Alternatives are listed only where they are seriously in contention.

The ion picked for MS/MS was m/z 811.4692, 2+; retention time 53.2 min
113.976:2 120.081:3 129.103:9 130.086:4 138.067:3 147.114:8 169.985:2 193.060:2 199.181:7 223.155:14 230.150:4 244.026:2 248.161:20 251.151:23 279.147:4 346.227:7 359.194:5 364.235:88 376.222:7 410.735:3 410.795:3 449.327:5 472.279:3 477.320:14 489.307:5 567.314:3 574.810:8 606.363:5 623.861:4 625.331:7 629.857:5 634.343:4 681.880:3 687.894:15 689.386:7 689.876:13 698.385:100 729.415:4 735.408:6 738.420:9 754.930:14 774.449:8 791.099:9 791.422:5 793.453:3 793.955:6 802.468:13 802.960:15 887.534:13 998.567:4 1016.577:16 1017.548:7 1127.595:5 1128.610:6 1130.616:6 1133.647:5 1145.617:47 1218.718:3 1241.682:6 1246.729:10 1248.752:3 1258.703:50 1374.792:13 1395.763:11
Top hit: LLHIEELRELQTK
Assignment confidence: almost certain
Competing matches: none in contention
Calculated monoisotopic mass: 1620.9199 Da | Error: +2.4 ppm | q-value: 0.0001 | From protein: RNA transcription, translation and transport factor protein (RTRAF, Q9CQE8) | Order not fixed by the main ion series: R8-E9
Marked peaks: y1-18 = 129.103, y1-17 = 130.086, y1 = 147.114, a2 = 199.181, int(LH-28) = 223.155, y2-18 = 230.150, y2 = 248.161, int(LH) = 251.151, b3-18 = 346.227, y3-17 = 359.194, b3 = 364.235, y3 = 376.222, a4 = 449.327, y4-17 = 472.279, b4 = 477.320, y4 = 489.307, b9^2 = 567.314, b5 = 606.363, b10^2 = 623.861, y10^2 = 629.857, b11^2 = 687.894, y11-18^2 = 689.386, y11-17^2 = 689.876, y11^2 = 698.385, b12-18^2 = 729.415, b6 = 735.408, b12^2 = 738.420, y12^2 = 754.930, y6 = 774.449, parent-18^2 = 802.468, parent-17^2 = 802.960, y7 = 887.534, y8-18 = 998.567, y8 = 1016.577, y9-18 = 1127.595, b9 = 1133.647, y9 = 1145.617, a10 = 1218.718, y10-17 = 1241.682, b10 = 1246.729, y10 = 1258.703, b11 = 1374.792, y11 = 1395.763

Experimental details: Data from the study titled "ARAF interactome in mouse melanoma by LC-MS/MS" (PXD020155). The sample under study is from Mus musculus. Experimental condition: strain: NRAS-mutated mouse melanoma cells; material: cultured melanoma cells; medium: HAM F-12 with 10% fetal bovine serum; extract: anti-ARAF immunoprecipitation, on-bead tryptic digest. The peptides result from digestion with trypsin. Acquired on Q Exactive HF-X with HCD.